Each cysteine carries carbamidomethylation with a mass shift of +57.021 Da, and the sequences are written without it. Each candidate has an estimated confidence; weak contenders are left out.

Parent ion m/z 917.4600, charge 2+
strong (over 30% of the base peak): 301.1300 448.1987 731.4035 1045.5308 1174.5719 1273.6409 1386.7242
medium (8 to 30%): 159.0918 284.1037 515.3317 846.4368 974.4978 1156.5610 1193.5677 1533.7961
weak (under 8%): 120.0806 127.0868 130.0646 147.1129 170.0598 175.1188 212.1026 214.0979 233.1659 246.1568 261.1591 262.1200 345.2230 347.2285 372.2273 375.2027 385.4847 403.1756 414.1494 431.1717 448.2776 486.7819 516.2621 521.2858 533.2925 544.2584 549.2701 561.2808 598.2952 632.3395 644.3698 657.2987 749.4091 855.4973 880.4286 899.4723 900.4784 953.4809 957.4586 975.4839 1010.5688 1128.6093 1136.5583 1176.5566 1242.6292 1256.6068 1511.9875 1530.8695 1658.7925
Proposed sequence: WNFIVEAQDSEGLVAR
Confidence: 99%
Also possible: n/a
Cleavages seen: 13 of 15 | Residues the ladder does not order: W1-N2, G12-L13
Peak identities: 1273.6409 = y12 | 1174.5719 = y11 | 301.1300 = b2 | 1045.5308 = y10 | 448.1987 = b3 | 1386.7242 = y13 | 731.4035 = y7 | 1533.7961 = y14 | 159.0918 = Imm-W | 284.1037 = b2-NH3 | 974.4978 = y9 | 846.4368 = y8 | 1156.5610 = y11-H2O | 515.3317 = y5 | 233.1659 = internal FI-CO | 431.1717 = b3-NH3 | 1256.6068 = y12-NH3 | 175.1188 = y1 | 375.2027 = internal NFI | 246.1568 = y2 | 262.1200 = internal NF | 261.1591 = internal FI | 120.0806 = Imm-F | 561.2808 = b4 | 644.3698 = y6 | 957.4586 = y9-NH3 | 345.2230 = y3 | 544.2584 = b4-NH3

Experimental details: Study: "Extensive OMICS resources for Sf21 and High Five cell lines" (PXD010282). The study's record names Spodoptera frugiperda and Trichoplusia ni. Conditions of this sample: strain: High Five; material: cells; extract: tryptic peptides, high pH reversed-phase prefractionated; method: MaxQuant Andromeda peak list, HCD FTMS. Digest: trypsin. Where isotope peaks gave a fragment's charge, it was converted to its singly charged m/z.